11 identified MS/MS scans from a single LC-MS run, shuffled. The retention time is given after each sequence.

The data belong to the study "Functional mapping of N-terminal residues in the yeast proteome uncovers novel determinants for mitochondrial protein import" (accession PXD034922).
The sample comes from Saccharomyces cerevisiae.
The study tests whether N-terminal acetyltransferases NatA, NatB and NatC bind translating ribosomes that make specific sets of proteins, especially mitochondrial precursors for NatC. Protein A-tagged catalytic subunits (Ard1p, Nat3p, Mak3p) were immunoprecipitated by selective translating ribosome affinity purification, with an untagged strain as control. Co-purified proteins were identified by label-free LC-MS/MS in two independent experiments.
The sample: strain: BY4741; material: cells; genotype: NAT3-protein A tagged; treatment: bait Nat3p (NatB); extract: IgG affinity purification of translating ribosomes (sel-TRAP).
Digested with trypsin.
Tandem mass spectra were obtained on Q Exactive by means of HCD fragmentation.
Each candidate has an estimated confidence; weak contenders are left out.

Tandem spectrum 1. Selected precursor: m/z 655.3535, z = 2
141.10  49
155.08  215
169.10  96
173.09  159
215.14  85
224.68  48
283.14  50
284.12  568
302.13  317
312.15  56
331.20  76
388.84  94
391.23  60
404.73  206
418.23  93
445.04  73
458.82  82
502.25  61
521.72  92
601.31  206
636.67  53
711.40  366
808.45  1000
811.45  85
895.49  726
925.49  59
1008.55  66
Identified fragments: 331.20 (y3), 418.23 (y4), 711.40 (y7), 808.45 (y8), 404.73 (y8++), 895.49 (y9), 173.09 (b2), 302.13 (b3), 502.25 (b5), 155.08 (b2-H2O), 284.12 (b3-H2O), 391.23 (int PPPV)
Top candidate: ATEISPPPVSPSK
How sure: 99%
tR = 31.2 min

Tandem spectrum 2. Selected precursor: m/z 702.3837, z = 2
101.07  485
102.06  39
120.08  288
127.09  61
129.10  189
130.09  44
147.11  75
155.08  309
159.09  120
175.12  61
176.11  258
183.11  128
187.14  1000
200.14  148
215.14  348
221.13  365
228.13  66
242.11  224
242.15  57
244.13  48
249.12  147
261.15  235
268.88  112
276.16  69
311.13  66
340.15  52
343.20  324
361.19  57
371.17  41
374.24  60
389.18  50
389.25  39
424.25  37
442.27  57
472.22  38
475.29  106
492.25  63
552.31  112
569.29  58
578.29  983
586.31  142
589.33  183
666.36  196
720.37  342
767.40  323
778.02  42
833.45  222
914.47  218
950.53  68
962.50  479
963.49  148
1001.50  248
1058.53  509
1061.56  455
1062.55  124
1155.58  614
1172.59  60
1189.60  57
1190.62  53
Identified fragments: 147.11 (y1), 261.15 (y2), 374.24 (y3), 475.29 (y4), 589.33 (y5), 720.37 (y6), 833.45 (y7), 962.50 (y8), 1061.56 (y9), 215.14 (b2), 343.20 (b3), 442.27 (b4), 129.10 (y1-H2O), 130.09 (y1-NH3), 244.13 (y2-NH3), 1172.59 (y10-NH3), 586.31 (y10-H2O++), 424.25 (b4-H2O), 187.14 (a2), 101.07 (imm. Q), 102.06 (imm. E)
Top candidate: TLQVEIMNTLNK
How sure: 99%
tR = 55.2 min

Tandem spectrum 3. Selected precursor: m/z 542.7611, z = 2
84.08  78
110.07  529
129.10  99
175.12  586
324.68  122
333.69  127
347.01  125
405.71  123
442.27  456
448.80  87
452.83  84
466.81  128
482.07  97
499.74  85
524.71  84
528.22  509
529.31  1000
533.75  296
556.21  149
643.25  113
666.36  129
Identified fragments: 175.12 (y1), 442.27 (y4), 529.31 (y5), 666.36 (y6), 333.69 (y6++), 405.71 (y8++), 556.21 (b5), 643.25 (b6), 324.68 (y6-H2O++), 528.22 (a5), 533.75 (precursor-H2O++), 110.07 (imm. H)
Top candidate: [Gln->pyro-Glu]-QYSGHSGPIR
How sure: 99%
tR = 21.4 min

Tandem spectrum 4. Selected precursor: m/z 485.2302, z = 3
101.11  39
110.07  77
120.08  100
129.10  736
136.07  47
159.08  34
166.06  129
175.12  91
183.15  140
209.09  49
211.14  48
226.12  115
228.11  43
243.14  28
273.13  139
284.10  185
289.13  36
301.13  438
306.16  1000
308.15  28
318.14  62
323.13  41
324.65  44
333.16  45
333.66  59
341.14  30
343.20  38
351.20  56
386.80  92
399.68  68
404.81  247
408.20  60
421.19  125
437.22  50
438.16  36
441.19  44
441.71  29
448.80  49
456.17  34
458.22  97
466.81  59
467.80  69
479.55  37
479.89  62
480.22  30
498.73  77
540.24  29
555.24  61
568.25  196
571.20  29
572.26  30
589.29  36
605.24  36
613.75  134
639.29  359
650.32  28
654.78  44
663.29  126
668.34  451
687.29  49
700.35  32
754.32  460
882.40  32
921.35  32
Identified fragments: 175.12 (y1), 306.16 (y2), 421.19 (y3), 568.25 (y4), 639.29 (y5), 754.32 (y6), 882.40 (y7), 441.71 (y7++), 498.73 (y8++), 613.75 (y10++), 663.29 (y11++), 343.20 (b3), 458.22 (b4), 572.26 (b5), 700.35 (b6), 408.20 (b7++), 289.13 (y2-NH3), 605.24 (y10-NH3++), 654.78 (y11-NH3++), 211.14 (b2-NH3), 441.19 (b4-NH3), 555.24 (b5-NH3), 399.68 (b7-NH3++), 101.11 (a1), 479.55 (precursor-NH3+++), 243.14 (int NK), 120.08 (imm. F), 479.89 (precursor-NH3+++ 13C)
Top candidate: KVDDNKDAFDMR
How sure: 99%
tR = 19.9 min

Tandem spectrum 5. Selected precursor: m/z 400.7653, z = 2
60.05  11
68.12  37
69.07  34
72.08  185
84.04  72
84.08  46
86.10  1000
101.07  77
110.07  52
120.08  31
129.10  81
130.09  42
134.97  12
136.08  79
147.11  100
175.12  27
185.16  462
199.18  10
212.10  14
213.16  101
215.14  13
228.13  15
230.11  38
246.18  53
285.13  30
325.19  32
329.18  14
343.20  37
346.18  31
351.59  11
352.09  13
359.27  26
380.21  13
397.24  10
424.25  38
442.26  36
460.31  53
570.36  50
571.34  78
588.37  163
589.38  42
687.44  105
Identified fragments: 147.11 (y1), 246.18 (y2), 359.27 (y3), 460.31 (y4), 588.37 (y5), 687.44 (y6), 213.16 (b2), 442.26 (b4), 129.10 (y1-H2O), 130.09 (y1-NH3), 570.36 (y5-H2O), 571.34 (y5-NH3), 424.25 (b4-H2O), 185.16 (a2), 212.10 (int QT-H2O), 215.14 (int TL), 228.13 (int VQ), 230.11 (int QT), 325.19 (int QTL-H2O), 329.18 (int VQT), 343.20 (int QTL), 72.08 (imm. V), 84.04 (imm. Q-NH3), 84.08 (imm. K-NH3), 86.10 (imm. L/I), 101.07 (imm. Q)
Top candidate: IVQTLVK
How sure: 99%
tR = 23.9 min

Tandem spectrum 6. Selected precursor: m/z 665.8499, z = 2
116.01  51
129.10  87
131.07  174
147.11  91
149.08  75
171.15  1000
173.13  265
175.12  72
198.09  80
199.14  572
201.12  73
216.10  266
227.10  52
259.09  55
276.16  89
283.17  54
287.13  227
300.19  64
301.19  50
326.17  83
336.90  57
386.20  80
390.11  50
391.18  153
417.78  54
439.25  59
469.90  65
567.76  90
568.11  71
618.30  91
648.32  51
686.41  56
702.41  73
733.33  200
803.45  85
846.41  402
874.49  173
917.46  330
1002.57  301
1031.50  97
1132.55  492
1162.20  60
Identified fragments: 147.11 (y1), 276.16 (y2), 391.18 (y3), 618.30 (y5), 733.33 (y6), 846.41 (y7), 917.46 (y8), 1031.50 (y9), 1132.55 (y10), 199.14 (b2), 300.19 (b3), 129.10 (y1-H2O), 171.15 (a2), 173.13 (int VT-CO), 198.09 (int TN-H2O), 201.12 (int VT), 216.10 (int TN), 287.13 (int TNA), 386.20 (int VTNA)
Top candidate: VVTNALDNIDEK
How sure: 90%
tR = 37.1 min

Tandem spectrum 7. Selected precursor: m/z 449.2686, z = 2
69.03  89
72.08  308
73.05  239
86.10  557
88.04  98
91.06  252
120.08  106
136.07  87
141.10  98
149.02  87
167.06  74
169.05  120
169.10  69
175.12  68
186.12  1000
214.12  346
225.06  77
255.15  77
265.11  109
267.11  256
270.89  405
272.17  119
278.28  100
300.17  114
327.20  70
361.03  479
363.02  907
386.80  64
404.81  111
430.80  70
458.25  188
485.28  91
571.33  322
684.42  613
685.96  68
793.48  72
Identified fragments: 175.12 (y1), 272.17 (y2), 458.25 (y3), 571.33 (y4), 684.42 (y5), 214.12 (b2), 327.20 (b3), 255.15 (y2-NH3), 186.12 (a2), 300.17 (int LW), 72.08 (imm. V), 86.10 (imm. L/I)
Top candidate: NVLLWPR
How sure: 99%
tR = 51.6 min

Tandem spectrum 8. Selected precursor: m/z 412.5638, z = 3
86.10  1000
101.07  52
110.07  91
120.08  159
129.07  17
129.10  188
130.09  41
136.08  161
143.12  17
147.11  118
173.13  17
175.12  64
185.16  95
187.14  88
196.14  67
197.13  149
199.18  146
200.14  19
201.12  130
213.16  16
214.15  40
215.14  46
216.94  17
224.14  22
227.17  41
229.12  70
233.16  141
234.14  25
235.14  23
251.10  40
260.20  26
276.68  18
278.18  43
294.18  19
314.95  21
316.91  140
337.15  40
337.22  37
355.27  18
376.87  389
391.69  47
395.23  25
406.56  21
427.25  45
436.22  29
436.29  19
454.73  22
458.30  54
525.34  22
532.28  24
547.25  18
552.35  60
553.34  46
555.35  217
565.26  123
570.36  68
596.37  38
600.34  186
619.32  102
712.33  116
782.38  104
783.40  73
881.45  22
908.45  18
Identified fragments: 147.11 (y1), 294.18 (y2), 395.23 (y3), 532.28 (y4), 619.32 (y5), 782.38 (y6), 391.69 (y6++), 881.45 (y7), 129.10 (y1-H2O), 130.09 (y1-NH3), 224.14 (b2-H2O), 337.22 (b3-H2O), 436.29 (b4-H2O), 600.34 (b5-NH3), 101.07 (a1), 214.15 (a2), 406.56 (precursor-H2O+++), 185.16 (int LV-CO), 199.18 (int LL-CO), 213.16 (int LV), 227.17 (int LL), 251.10 (int YS), 86.10 (imm. L/I), 110.07 (imm. H), 120.08 (imm. F), 136.08 (imm. Y)
Top candidate: QLLVYSHTFK
How sure: 99%
tR = 34.7 min

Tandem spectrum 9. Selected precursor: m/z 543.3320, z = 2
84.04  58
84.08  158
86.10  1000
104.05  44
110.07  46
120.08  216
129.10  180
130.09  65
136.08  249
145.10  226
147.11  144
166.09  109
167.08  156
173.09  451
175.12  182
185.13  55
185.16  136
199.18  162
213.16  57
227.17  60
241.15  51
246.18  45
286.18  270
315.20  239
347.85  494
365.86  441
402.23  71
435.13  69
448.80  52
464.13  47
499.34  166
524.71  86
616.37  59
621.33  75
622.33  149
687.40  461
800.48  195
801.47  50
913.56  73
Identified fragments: 147.11 (y1), 315.20 (y3), 402.23 (y4), 616.37 (y6), 687.40 (y7), 800.48 (y8), 173.09 (b2), 286.18 (b3), 129.10 (y1-H2O), 130.09 (y1-NH3), 145.10 (a2), 185.13 (int AL), 199.18 (int LI-CO), 227.17 (int LI), 84.08 (imm. K-NH3), 86.10 (imm. L/I)
Top candidate: TALIATISPAK
How sure: 99%
tR = 41.2 min

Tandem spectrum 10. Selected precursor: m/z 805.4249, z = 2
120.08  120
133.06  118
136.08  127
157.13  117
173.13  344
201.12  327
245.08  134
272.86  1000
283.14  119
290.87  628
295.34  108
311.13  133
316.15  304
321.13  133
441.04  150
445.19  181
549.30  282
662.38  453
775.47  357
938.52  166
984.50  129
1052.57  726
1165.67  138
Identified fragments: 549.30 (y5), 662.38 (y6), 775.47 (y7), 938.52 (y8), 1052.57 (y9), 201.12 (b2), 316.15 (b3), 445.19 (b4), 173.13 (a2), 245.08 (int DE), 136.08 (imm. Y)
Top candidate: SLDEINYLLSSISR
How sure: 99%
tR = 80.4 min

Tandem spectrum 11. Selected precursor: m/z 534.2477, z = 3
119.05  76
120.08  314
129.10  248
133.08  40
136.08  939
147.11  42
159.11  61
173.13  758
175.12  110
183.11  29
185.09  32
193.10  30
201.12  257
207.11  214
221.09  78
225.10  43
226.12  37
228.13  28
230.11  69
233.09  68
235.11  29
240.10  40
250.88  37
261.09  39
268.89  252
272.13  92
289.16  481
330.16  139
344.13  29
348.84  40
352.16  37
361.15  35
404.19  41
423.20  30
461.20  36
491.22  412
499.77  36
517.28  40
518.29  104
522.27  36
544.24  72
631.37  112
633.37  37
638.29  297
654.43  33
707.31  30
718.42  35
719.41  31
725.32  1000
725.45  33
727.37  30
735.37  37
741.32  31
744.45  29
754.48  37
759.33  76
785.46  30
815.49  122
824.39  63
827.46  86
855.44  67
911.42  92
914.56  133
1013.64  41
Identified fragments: 175.12 (y1), 289.16 (y2), 404.19 (y3), 491.22 (y4), 638.29 (y5), 725.32 (y6), 824.39 (y7), 911.42 (y8), 201.12 (b2), 330.16 (b3), 461.20 (b4), 272.13 (y2-NH3), 707.31 (y6-H2O), 183.11 (b2-H2O), 544.24 (b5-H2O), 759.33 (b7-H2O), 173.13 (a2), 207.11 (int SF-CO), 230.11 (int TQ), 233.09 (int MT), 235.11 (int SF), 261.09 (int EM), 361.15 (int MTQ), 120.08 (imm. F)
Top candidate: SLEMTQSVSFSDNR
How sure: 99%
tR = 45.0 min